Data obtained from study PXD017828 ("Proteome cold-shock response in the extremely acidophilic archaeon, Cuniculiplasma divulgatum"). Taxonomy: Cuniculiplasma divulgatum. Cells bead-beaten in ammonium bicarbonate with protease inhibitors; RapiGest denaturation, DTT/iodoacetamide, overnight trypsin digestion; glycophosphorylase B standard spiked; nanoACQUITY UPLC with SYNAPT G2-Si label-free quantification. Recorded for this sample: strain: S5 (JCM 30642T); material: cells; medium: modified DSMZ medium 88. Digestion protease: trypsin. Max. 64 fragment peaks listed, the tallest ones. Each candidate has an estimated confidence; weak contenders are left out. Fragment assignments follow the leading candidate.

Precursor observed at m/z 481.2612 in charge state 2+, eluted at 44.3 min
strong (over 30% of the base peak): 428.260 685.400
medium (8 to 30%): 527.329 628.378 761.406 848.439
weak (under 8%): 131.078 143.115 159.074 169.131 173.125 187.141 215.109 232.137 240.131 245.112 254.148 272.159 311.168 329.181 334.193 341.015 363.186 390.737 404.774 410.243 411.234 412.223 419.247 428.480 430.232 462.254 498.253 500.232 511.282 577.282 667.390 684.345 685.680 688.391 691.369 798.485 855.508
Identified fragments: 363.186: y3 +SEK, 462.254: y4 +V, 577.282: y5 +D, 761.406: y7 +AL, 848.439: y8 +S, 272.159: b3 +ISA, 254.148: b3-H2O, 173.125: a2
Ranked matches:
1) ISALDVSEK (0.99)
Molecular formula: C41H72N10O16; Error: -5.1 ppm; Backbone bonds with an ion: 6 of 8; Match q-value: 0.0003; Source protein: Large ribosomal subunit protein eL18 (rpl18e, A0A1N5VRV6); Species: Cuniculiplasma divulgatum; Precursor neutral mass: 960.508 Da